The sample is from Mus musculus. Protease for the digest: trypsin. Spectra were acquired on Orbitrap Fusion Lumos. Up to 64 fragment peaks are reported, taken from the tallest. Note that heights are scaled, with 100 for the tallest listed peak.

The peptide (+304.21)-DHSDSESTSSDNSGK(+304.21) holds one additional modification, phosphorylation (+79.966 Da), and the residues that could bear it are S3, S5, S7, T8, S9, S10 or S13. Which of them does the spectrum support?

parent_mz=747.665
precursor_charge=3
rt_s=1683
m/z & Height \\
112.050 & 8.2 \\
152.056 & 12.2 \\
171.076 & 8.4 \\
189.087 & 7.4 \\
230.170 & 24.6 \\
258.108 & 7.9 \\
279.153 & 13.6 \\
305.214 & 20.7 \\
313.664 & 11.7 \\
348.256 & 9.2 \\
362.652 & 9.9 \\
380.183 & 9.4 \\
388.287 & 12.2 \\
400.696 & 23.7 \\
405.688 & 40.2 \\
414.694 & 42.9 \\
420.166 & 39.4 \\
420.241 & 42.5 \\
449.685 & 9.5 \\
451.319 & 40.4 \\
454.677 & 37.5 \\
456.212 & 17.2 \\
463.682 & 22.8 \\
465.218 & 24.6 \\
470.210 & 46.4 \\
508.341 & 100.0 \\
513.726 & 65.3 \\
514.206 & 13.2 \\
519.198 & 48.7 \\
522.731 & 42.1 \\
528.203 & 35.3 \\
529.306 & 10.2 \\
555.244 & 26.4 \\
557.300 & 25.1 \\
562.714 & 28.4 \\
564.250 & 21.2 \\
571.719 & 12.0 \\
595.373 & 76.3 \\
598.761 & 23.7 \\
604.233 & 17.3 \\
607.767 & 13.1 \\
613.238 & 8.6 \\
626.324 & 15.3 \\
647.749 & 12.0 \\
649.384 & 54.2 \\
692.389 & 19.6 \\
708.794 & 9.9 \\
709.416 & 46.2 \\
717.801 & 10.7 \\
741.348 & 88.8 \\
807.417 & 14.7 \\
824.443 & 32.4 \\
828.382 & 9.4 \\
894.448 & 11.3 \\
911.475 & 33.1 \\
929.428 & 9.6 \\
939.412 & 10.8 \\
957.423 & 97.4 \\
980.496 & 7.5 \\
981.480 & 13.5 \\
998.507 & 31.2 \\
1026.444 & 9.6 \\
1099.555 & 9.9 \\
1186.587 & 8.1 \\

ion(s): b3^2 at 362.652 and b4^2 at 420.166 | fits: S3 | does not fit: S5. Agreement with b4^2 at 420.166, b5^2 at 463.682 and b6^2 at 528.203 is found for S3 but not for S7. Looking at b4^2 at 420.166, b5^2 at 463.682 and b6^2 at 528.203, the match is with S3, not with T8. The peptide is (+304.21)-DHS(+79.97)DSESTSSDNSGK(+304.21), with the modification on S3.

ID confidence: 95%
Fragment assignments: y1 451.319, y2 508.341, y3 595.373, y4 709.416, y5 824.443, y6 911.475, y7 998.507, y8 1099.555, y9 1186.587, b1 420.241, b2 557.300, b2^2 279.153, b3^2 362.652, b4^2 420.166, b5^2 463.682, b6^2 528.203, b7^2 571.719, y4-NH3 692.389, y5-NH3 807.417, y6-NH3 894.448, y7-H2O 980.496, y7-NH3 981.480, b3-H3PO4 626.324, b3-H3PO4^2 313.664, b4-H3PO4 741.348, b5-H3PO4 828.382, b5-H3PO4^2 414.694, b5-H2O^2 454.677, b6-H3PO4 957.423, b6-H2O^2 519.198, b7-H3PO4^2 522.731, b7-H2O^2 562.714, b8-H2O^2 613.238, b11-H3PO4^2 717.801, a2 529.306, internal-ST-H2O 171.076, internal-ST 189.087, cleaved tag 305.214